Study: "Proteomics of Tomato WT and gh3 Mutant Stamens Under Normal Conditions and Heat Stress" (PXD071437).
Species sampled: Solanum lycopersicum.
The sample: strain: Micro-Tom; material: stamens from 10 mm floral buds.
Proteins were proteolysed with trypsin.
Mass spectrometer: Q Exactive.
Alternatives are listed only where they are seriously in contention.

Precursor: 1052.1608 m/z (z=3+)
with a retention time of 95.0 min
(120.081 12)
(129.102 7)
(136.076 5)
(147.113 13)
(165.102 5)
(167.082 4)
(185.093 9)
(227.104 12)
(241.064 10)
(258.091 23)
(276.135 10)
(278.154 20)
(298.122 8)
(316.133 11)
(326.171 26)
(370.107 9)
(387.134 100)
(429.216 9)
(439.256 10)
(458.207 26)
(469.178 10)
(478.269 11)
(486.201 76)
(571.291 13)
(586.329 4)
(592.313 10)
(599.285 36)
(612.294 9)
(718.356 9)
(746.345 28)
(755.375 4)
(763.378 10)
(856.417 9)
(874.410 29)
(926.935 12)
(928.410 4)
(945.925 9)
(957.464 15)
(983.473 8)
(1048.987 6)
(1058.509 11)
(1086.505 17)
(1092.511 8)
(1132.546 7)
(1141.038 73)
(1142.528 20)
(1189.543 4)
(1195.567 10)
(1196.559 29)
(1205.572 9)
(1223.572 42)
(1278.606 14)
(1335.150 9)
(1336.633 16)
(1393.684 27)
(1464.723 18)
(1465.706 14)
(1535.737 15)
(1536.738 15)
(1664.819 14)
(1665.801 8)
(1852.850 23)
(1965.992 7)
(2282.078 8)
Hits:
1. C[Carbamidomethyl]PEVLFQPSMIGMEAAGIHETTYNSIMK (confidence 0.99)
Modified residues: carbamidomethylation on C1
Chemical formula: C137H216N34O43S4
Calculated monoisotopic mass: 3153.4643 Da
Explained intensity: 87%
Precursor neutral mass: 3153.461 Da
Marked peaks:
- imm. F, 120.081
- y1-H2O, 129.102
- imm. Y, 136.076
- y1, 147.113
- internal PS-H2O, 167.082
- internal PS, 185.093
- internal PE, 227.104
- b2, 258.091
- internal FQ, 276.135
- y2, 278.154
- internal PSM-H2O, 298.122
- internal PSM, 316.133
- internal PEV, 326.171
- b3, 387.134
- internal PSMI, 429.216
- internal PEVL, 439.256
- a4, 458.207
- y4, 478.269
- b4, 486.201
- a5, 571.291
- y5, 592.313
- b5, 599.285
- y10 2+, 612.294
- a6, 718.356
- b6, 746.345
- y6, 755.375
- y7, 856.417
- b7, 874.410
- y17 2+, 926.935
- y8, 957.464
- y18 2+, 983.473
- y19 2+, 1048.987
- b9, 1058.509
- y9, 1086.505
- y20 2+, 1092.511
- y21 2+, 1141.038
- b10, 1189.543
- y22-NH3 2+, 1196.559
- y10-H2O, 1205.572
- y10, 1223.572
- y23 2+, 1278.606
- y24 2+, 1335.150
- y11, 1336.633
- y12, 1393.684
- y13, 1464.723
- y14, 1535.737
- y14 M+1, 1536.738
- y15, 1664.819
- y17, 1852.850